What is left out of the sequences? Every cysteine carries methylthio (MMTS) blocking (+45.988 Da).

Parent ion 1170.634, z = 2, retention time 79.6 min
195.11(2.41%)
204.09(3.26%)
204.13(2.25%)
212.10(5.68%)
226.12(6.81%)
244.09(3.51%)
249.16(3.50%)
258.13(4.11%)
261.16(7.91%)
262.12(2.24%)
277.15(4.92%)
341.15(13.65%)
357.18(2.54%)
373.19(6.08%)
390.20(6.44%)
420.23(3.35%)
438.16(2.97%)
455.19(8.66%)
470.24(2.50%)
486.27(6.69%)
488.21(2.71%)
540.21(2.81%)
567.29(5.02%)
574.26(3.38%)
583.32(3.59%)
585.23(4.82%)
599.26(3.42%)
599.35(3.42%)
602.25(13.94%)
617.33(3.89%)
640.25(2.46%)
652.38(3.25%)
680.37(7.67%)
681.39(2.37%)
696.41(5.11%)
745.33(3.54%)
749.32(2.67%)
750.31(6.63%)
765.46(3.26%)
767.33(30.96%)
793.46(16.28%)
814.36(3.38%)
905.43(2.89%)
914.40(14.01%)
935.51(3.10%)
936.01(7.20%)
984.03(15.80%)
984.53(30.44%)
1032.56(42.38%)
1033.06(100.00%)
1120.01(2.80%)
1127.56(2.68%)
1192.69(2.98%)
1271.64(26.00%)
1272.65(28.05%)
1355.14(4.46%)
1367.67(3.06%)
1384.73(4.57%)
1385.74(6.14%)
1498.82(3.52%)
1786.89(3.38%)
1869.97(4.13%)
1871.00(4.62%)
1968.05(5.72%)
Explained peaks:
y(2) +GK 204.13
y(3) +G 261.16
y(4) +E 390.20
y(6) +QV 617.33
y(12) 1271.64
y(13) +I 1384.73
y(17)^2 935.51
y(18)^2 +P 984.03
y(19)^2 +P 1032.56
b(2) +LY 277.15
a(2) 249.16
internal EGG 244.09
internal EQV 357.18
internal PQF 373.19
internal PPPQ 420.23
internal PPQF 470.24
internal PQFI 486.27
internal PPPQF 567.29
internal PQFII 599.35
internal PPPQFI 680.37
internal PPQFII 696.41
y(18)^2 M+1 984.53
y(19)^2 M+1 1033.06
y(12) M+1 1272.65
y(13) M+1 1385.74
Matches:
1. LYPPPQFIIPLSDIEQVEGGK: highly likely
Mods: none | Formula: C110H170N24O32 | Monoisotopic mass: 2339.2413 Da | Matched intensity: 60% | Bonds covered: 9 of 20 | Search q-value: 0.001 | Species: Diaphorina citri | Measured neutral mass: 2339.253 Da

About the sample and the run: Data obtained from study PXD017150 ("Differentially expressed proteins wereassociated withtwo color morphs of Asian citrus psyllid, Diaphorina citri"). The sample was sourced from Diaphorina citri. The study compares protein profiles of blue and non-blue (gray and yellow) color morphs of the Asian citrus psyllid, which differ in flight capacity and in how efficiently they transmit the Huanglongbing-associated bacterium. It also asks how infection with that bacterium changes the abundance of immunity-related proteins in each morph. Protease used: trypsin. Run on Q Exactive.